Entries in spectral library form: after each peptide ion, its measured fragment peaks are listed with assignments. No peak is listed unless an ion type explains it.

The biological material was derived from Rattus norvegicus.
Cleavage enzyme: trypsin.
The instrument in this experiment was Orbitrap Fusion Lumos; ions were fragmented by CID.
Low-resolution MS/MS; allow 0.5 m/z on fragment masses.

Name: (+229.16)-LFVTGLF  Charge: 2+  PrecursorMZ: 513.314
[
504.3[100] (precursor-H2O^2)
747.4[36] (b5)
279.1[15] (y2)
729.4[8] (b5-H2O)
589.3[5] (b3)
490.4[4] (b2)
437.2[4] (y4)
]
Confidence: 85%

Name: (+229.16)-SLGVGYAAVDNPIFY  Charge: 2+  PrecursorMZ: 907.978
[
1276.7[100] (b11)
1047.6[99] (b9)
948.6[54] (b8)
768.3[48] (y6)
1162.6[42] (b10)
867.4[42] (y7)
539.3[37] (y4)
877.5[34] (b7)
1486.8[32] (b13)
938.4[23] (y8)
806.5[21] (b6)
1009.6[18] (y9)
653.4[16] (y5)
586.4[15] (b4)
899.0[13] (precursor-H2O^2)
1229.5[11] (y11)
329.2[10] (y2)
1048.6[6] (b9 M+1)
1385.6[6] (y13)
430.3[5] (b2)
1277.8[4] (b11 M+1)
868.5[4] (y7 M+1)
939.6[4] (y8 M+1)
487.3[3] (b3)
1487.8[3] (b13 M+1)
1258.7[3] (b11-H2O)
]
Confidence: 99%

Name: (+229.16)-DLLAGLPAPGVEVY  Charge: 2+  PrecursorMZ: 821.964
[
980.6[100] (b8)
663.3[85] (y6)
812.5[50] (b6)
831.5[19] (y8)
1233.8[7] (b11)
1001.5[7] (y10)
642.4[6] (b4)
1072.6[5] (y11)
1362.9[4] (b12)
664.3[4] (y6 M+1)
571.4[4] (b3)
981.6[4] (b8 M+1)
699.5[3] (b5)
410.2[2] (y3)
]
Confidence: 99%

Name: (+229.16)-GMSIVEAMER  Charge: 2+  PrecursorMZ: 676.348
[
846.5[100] (b6)
506.2[79] (y4)
667.4[58] (precursor-H2O^2)
1177.6[53] (b9)
917.5[48] (b7)
717.4[43] (b5)
618.3[41] (b4)
934.5[29] (y8)
1048.6[26] (b8)
734.3[22] (y6)
847.4[18] (y7)
418.2[17] (b2 or y3-NH3)
505.2[15] (b3)
287.2[14] (b1)
635.2[12] (y5)
1065.6[9] (y9)
600.5[8] (b4-H2O)
590.5[7] (a4)
]
Confidence: 99%